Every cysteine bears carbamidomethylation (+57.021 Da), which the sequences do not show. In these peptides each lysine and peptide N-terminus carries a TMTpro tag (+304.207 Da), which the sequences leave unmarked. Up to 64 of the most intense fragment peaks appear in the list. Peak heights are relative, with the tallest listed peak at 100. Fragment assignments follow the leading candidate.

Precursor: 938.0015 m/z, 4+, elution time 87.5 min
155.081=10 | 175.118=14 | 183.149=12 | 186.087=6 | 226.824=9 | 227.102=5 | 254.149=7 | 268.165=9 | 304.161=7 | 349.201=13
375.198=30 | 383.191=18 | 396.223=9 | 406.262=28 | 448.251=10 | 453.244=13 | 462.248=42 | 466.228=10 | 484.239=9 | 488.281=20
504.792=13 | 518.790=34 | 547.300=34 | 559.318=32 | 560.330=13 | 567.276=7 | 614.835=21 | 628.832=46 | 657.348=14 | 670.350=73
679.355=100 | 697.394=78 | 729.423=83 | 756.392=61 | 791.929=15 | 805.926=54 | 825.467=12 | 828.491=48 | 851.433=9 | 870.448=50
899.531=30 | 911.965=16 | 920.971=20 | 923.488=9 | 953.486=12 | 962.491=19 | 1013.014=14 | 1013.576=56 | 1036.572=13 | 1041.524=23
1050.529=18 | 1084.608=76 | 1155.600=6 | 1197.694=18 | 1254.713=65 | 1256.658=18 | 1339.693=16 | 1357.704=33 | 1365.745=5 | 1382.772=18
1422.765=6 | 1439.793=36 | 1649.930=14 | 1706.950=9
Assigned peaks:
internal PG: 155.081
y1: 175.118
internal GQ: 186.087
internal PE: 227.102
internal PGV: 254.149
internal GPL: 268.165
y2: 304.161
b4^2: 349.201
y3: 375.198
internal PGVE: 383.191
internal PLGQ: 396.223
b1: 406.262
b6-H2O^2: 453.244
b6^2: 462.248
internal PGVET: 484.239
y4: 488.281
b7^2: 518.790
b8^2: 547.300
y5: 559.318
b3: 560.330
b9^2: 628.832
b10-H2O^2: 670.350
b10^2: 679.355
b4: 697.394
y7: 729.423
b12^2: 756.392
b13^2: 805.926
y17^2: 825.467
y8: 828.491
b14^2: 870.448
y9: 899.531
b15-H2O^2: 911.965
b15^2: 920.971
b6: 923.488
b16-H2O^2: 962.491
b17-H2O^2: 1013.014
y10: 1013.576
b7: 1036.572
b18-H2O^2: 1041.524
b18^2: 1050.529
y11: 1084.608
b20^2: 1155.600
y12: 1197.694
y13: 1254.713
b9: 1256.658
b10-H2O: 1339.693
b10: 1357.704
y14-NH3: 1365.745
y14: 1382.772
y15-NH3: 1422.765
y15: 1439.793
y17: 1649.930
y18: 1706.950
Peptide call: TPGHPEIGYTPGVETTTGPLGQGLANAVGLAIAER (prob. 99%)
Modified residues: only the fixed ones
Precursor mass error: +0.3 ppm
Matched intensity: 92%
Backbone bonds with an ion: 28 of 34
Residues the ladder does not order: P2-G3, P5-E6, P11-G12, P19-L20, G29-L30

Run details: Cleaved with trypsin. The mass spectrometer was Orbitrap Fusion Lumos.